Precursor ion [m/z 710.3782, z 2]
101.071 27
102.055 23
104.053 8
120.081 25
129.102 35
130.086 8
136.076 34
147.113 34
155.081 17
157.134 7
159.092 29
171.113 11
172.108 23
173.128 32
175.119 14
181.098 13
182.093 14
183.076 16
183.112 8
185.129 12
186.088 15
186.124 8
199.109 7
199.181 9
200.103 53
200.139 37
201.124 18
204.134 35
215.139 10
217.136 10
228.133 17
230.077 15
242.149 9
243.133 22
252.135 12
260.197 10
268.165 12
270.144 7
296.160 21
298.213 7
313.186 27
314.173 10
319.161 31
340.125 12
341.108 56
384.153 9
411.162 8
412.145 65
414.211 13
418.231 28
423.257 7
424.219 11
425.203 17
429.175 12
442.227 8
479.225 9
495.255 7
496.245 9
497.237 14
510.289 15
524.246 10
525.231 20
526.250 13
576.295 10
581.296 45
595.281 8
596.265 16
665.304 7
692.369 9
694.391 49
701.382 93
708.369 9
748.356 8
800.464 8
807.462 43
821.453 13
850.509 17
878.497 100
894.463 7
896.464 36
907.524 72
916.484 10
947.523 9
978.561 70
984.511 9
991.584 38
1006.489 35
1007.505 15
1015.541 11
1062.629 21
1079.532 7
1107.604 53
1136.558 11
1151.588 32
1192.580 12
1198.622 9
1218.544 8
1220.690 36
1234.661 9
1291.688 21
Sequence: QGGDAIALLYVDGK [0.99]
Elemental formula: C63H102N16O21 | Monoisotopic mass: 1418.7405 Da
Ion assignments: 101.071 (a1), 129.102 (y1-H2O), 130.086 (y1-NH3), 136.076 (imm. Y), 147.113 (y1), 186.088 (b2), 186.124 (y2-H2O), 204.134 (y2), 230.077 (int GGD), 298.213 (int IAL), 319.161 (y3), 340.125 (b4-H2O), 341.108 (b4-NH3), 411.162 (b5-H2O), 412.145 (b5-NH3), 418.231 (y4), 429.175 (b5), 524.246 (b6-H2O), 525.231 (b6-NH3), 581.296 (y5), 595.281 (b7-H2O), 596.265 (b7-NH3), 701.382 (precursor-H2O(2+)), 708.369 (b8-H2O), 807.462 (y7), 821.453 (b9-H2O), 878.497 (y8), 984.511 (b10-H2O), 991.584 (y9), 1062.629 (y10), 1198.622 (b12-H2O), 1234.661 (y12), 1291.688 (y13)
Probably co-isolated: QALEAGGVIASYLK (2+, m/z 710.40): 200.103 (b2), 260.197 (y2), 313.186 (b3), 442.227 (b4), 510.289 (y4), 850.509 (y8), 907.524 (y9), 978.561 (y10), 1107.604 (y11), 1220.690 (y12)

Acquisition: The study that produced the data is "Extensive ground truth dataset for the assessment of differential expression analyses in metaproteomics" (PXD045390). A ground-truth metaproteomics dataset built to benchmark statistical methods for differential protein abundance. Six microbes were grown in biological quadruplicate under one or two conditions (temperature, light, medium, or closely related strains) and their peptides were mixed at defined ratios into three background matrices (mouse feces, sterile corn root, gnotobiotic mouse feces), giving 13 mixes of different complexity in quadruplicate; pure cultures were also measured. Protein cleavage by trypsin. The instrument in this experiment was Orbitrap Exploris 480; ions were fragmented by HCD.